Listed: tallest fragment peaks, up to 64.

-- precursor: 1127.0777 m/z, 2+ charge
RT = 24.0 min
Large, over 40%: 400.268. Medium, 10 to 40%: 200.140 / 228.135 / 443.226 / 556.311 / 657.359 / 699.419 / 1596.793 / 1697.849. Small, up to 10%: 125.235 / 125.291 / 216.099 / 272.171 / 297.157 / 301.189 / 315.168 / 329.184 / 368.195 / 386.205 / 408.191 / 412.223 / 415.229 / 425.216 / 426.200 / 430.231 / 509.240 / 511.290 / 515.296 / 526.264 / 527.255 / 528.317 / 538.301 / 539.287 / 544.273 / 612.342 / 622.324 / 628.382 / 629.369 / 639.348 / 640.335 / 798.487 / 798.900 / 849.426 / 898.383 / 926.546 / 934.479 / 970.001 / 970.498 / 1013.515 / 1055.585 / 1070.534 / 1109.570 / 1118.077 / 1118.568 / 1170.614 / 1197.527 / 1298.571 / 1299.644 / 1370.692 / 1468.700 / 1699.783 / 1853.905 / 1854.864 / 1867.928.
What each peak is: 400.268 (y3 +PRK); 515.296 (y4 +D); 628.382 (y5 +I); 699.419 (y6 +A); 798.487 (y7 +V); 926.546 (y8 +Q); 1055.585 (y9 +E); 1170.614 (y10 +D); 1370.692 (y12 +AE); 1596.793 (y14 +PE); 798.900 (y14²⁺); 1697.849 (y15 +T); 849.426 (y15²⁺); 934.479 (y17²⁺ +GI); 970.001 (y18²⁺ +A); 1013.515 (y19²⁺ +S); 228.135 (b2 +NI); 315.168 (b3 +S); 386.205 (b4 +A); 443.226 (b5 +G); 556.311 (b6 +I); 657.359 (b7 +T); 297.157 (b3-H2O); 368.195 (b4-H2O); 425.216 (b5-H2O); 426.200 (b5-NH3); 538.301 (b6-H2O); 539.287 (b6-NH3); 639.348 (b7-H2O); 640.335 (b7-NH3); 200.140 (a2); 415.229 (a5); 528.317 (a6); 1118.077 (prec-H2O²⁺); 1118.568 (prec-NH3²⁺); 216.099 (int. SAG); 329.184 (int. ISAG); 970.498 (y18²⁺ M+1)
Top hit: NISAGITPEAEDEQVAIDPRK
Probability: 99%
Mods: none
Molecular formula: C95H157N27O36
Intensity explained: 83%
Cleavages seen: 15 of 20
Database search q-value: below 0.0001
From protein: Transcriptional regulator, putative (DVU_3084, Q726M2)
Protein positions: 39-59
Neutral mass: 2252.141 Da

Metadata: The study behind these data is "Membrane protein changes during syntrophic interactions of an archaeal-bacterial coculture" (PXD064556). Species listed for the study: Nitratidesulfovibrio vulgaris str. Hildenborough and Methanococcus maripaludis S2. Sample details: material: whole cells; medium: CCMA medium, anaerobic, 37 °C; time: stationary phase. The proteins were cleaved with trypsin. The measurements used Orbitrap Exploris 480 as the mass spectrometer and HCD for fragmentation.